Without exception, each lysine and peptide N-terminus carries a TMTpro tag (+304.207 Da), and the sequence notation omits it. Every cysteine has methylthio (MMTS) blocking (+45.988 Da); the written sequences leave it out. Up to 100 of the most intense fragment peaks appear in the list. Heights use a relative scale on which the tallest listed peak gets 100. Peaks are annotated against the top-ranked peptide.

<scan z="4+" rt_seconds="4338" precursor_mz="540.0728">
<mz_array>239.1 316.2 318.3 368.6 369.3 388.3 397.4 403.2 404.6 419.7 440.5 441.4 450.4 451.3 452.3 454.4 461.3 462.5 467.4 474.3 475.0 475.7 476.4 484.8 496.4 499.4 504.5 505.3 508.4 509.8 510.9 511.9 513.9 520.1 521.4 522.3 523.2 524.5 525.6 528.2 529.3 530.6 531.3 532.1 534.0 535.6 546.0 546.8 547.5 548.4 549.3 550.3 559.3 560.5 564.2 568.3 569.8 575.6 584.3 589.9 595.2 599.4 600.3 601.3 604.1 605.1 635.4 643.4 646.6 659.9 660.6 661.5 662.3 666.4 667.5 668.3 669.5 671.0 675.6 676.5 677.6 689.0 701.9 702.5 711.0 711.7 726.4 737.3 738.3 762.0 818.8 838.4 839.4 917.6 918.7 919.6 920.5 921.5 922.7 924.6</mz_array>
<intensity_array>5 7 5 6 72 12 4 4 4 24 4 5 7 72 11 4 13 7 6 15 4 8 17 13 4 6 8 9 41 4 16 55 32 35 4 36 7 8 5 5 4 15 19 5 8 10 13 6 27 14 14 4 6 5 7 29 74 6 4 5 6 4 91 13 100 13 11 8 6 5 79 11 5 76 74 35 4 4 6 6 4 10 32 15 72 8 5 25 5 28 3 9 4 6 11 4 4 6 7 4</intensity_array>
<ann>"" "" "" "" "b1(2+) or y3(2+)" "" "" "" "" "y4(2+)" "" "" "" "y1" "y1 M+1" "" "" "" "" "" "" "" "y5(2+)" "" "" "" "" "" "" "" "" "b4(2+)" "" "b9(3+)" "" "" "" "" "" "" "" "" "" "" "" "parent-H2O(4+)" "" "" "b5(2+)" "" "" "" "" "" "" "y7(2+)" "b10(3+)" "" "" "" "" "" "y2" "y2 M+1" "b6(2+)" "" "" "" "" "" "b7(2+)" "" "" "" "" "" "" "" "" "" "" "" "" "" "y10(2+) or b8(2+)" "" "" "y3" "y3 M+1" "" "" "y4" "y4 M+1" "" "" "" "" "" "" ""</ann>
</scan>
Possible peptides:
1. KAVDALLTHCK (0.99)
Calculated monoisotopic mass: 2156.2631 Da
Mass error: -0.5 ppm
Explained intensity: 49%
Cleavages seen: 7 of 10
Protein: Ribosomal L1 domain-containing protein 1 (RSL1D1, O76021)
Position in protein: 38-48
Protein's organism: Homo sapiens
Residues the ladder does not order: K1-D4

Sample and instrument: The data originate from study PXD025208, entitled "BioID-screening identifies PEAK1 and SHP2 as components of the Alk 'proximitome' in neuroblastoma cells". organism=Homo sapiens. Recorded for this sample: strain: neuroblastoma cell line expressing inducible ALK-BirA*; material: cells; extract: streptavidin pull-down of biotinylated proteins. Proteolysis was carried out with trypsin. Acquired on Orbitrap Fusion Lumos with CID. The fragment scans are low resolution (about ±0.5 m/z).